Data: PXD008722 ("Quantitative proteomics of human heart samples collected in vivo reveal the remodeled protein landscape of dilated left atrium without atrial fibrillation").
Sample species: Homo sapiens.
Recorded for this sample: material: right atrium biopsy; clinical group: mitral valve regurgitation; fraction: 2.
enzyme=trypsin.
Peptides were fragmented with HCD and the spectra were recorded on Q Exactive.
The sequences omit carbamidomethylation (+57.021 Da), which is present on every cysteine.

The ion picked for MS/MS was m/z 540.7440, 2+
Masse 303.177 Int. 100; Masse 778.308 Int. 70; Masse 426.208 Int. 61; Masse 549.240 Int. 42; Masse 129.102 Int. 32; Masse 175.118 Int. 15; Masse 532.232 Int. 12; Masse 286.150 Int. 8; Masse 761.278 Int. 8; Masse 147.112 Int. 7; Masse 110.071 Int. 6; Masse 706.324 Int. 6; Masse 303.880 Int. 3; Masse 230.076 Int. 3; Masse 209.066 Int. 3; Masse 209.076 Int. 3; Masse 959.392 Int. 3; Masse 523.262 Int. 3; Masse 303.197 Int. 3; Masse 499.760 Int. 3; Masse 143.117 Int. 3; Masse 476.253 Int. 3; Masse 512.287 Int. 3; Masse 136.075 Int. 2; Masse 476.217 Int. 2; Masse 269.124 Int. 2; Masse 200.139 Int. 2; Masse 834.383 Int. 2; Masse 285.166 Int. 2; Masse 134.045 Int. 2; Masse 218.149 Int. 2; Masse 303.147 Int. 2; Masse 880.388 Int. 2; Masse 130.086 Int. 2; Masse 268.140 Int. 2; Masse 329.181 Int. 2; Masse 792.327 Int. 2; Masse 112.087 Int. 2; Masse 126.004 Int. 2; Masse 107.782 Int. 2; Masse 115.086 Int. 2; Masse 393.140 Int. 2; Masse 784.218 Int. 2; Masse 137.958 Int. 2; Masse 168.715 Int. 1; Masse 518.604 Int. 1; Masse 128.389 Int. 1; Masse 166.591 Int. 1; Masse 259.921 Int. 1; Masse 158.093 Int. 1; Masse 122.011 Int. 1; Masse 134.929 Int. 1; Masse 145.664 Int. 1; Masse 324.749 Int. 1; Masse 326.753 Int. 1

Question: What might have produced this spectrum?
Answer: NDYRNDQR
Assignment confidence: 90%

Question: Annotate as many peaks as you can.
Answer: 112.09 immonium R-NH3, 136.08 immonium Y, 158.09 y1-NH3, 175.12 y1, 230.08 b2, 285.17 y2-H2O, 286.15 y2-NH3, 303.18 y2, 393.14 b3, 426.21 y6²⁺, 532.23 parent-NH3²⁺, 549.24 b4, 761.28 b6-NH3, 778.31 b6, 834.38 y6-NH3

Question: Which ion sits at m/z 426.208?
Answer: Ion y6²⁺ is the peak at m/z 426.208: the last 6 residues (YRNDQR), charge 2+.

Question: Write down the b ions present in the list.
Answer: b2, b3, b4 and b6.

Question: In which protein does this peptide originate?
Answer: TATA-binding protein-associated factor 2N (TAF15, Q92804), residues 581 to 588.

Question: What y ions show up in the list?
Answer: y1, y2 and y6.